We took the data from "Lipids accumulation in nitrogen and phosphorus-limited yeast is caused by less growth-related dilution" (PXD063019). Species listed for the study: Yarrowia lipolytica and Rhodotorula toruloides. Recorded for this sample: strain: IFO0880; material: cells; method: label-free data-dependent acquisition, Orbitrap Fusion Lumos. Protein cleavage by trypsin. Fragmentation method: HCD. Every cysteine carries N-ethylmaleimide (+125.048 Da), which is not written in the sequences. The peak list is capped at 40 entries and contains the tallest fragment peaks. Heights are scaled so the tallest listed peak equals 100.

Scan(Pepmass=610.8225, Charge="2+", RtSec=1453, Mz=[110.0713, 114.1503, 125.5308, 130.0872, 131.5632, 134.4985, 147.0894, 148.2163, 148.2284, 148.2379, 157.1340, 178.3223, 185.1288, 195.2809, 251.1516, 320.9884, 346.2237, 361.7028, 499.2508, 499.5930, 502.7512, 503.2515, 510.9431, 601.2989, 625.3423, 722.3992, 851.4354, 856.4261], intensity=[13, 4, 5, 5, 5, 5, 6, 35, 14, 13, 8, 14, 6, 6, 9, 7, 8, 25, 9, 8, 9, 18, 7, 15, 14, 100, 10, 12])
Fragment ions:
| m/z | ion |
|---|---|
| 625.3423 | y6 |
| 722.3992 | y7 |
| 361.7028 | y7²⁺ |
| 851.4354 | y8 |
| 185.1288 | b2 |
| 499.2508 | b5 |
| 157.1340 | a2 |
Sequences that fit: {"ALANEPPPQAGR": "fairly confident"}
Elemental formula: C52H85N17O17
Mass error: -0.4 ppm
Bond coverage: 4 of 11
Precursor neutral mass: 1219.630 Da